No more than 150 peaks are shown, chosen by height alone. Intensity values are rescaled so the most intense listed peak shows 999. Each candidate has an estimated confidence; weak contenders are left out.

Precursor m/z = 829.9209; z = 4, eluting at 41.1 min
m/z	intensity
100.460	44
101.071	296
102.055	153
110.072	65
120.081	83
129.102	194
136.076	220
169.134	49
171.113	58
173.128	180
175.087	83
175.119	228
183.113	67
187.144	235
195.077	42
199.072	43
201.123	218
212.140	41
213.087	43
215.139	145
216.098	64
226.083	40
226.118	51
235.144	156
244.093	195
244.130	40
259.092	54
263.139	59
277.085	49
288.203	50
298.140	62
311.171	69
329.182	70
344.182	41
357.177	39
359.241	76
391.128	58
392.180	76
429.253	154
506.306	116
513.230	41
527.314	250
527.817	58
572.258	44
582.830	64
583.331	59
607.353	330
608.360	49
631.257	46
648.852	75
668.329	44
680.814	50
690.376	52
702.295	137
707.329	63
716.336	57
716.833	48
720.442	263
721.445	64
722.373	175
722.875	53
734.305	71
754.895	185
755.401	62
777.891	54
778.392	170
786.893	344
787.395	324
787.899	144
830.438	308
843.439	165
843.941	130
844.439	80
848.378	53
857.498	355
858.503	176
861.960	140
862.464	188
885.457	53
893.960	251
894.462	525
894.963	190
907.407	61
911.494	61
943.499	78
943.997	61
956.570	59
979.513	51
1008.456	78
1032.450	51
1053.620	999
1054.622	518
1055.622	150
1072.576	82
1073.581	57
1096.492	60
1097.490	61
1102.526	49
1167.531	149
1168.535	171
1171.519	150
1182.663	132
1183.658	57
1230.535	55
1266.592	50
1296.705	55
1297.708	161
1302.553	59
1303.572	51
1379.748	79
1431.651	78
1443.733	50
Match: LSQTSNVDKEEEAVTIEM[+15.9949]NEPVHLTFALR
Match confidence: 0.90
Runners-up: nothing close
Chemical formula: C142H230N38O51S | Backbone bonds with an ion: 20 of 28 | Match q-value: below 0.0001 | Protein: Proliferating cell nuclear antigen (Pcna, P17918) | Location: 182-210 | Measured neutral mass: 3315.654 Da | Order taken from the database: L1-S2, T4-E10
Fragment ions: 175.119 -> y1, 288.203 -> y2, 359.241 -> y3, 506.306 -> y4, 607.353 -> y5, 720.442 -> y6, 857.498 -> y7, 429.253 -> y7++, 956.570 -> y8, 1053.620 -> y9, 527.314 -> y9++, 1182.663 -> y10, 1296.705 -> y11, 648.852 -> y11++, 1443.733 -> y12, 722.373 -> y12++, 786.893 -> y13++, 843.439 -> y14++, 893.960 -> y15++, 943.499 -> y16++, 201.123 -> b2, 329.182 -> b3, 1102.526 -> b10, 680.814 -> b12++, 1431.651 -> b13, 716.336 -> b13++, 582.830 -> y10-H2O++, 1379.748 -> y12-CH4SO, 690.376 -> y12-CH4SO++, 754.895 -> y13-CH4SO++, 777.891 -> y13-H2O++, 861.960 -> y15-CH4SO++, 885.457 -> y15-NH3++, 911.494 -> y16-CH4SO++, 183.113 -> b2-H2O, 311.171 -> b3-H2O, 707.329 -> b13-H2O++, 173.128 -> a2, 171.113 -> int AV, 187.144 -> int TI-CO, 215.139 -> int TI, 216.098 -> int SQ, 226.083 -> int NE-H2O, 244.093 -> int NE, 244.130 -> int DK, 259.092 -> int EE, 277.085 -> int EM[+15.9949], 344.182 -> int TIE, 391.128 -> int EM[+15.9949]N, 101.071 -> immonium Q, 102.055 -> immonium E, 110.072 -> immonium H, 120.081 -> immonium F, 527.817 -> y9++ iso1, 583.331 -> y10-H2O++ iso1, 608.360 -> y5 iso1, 716.833 -> b13++ iso1, 721.445 -> y6 iso1, 722.875 -> y12++ iso1, 755.401 -> y13-CH4SO++ iso1, 787.395 -> y13++ iso1, 787.899 -> y13++ iso2, 843.941 -> y14++ iso1, 844.439 -> y14++ iso2, 858.503 -> y7 iso1, 862.464 -> y15-CH4SO++ iso1, 894.462 -> y15++ iso1, 894.963 -> y15++ iso2, 943.997 -> y16++ iso1, 1054.622 -> y9 iso1, 1055.622 -> y9 iso2, 1183.658 -> y10 iso1

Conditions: The biological source of the sample is Mus musculus. The sample: strain: NIH3T3; material: cell lysate; extract: biotinylated 20(S)-hydroxycholesterol probe pulldown. The digest was prepared with trypsin. The spectra were recorded with HCD fragmentation.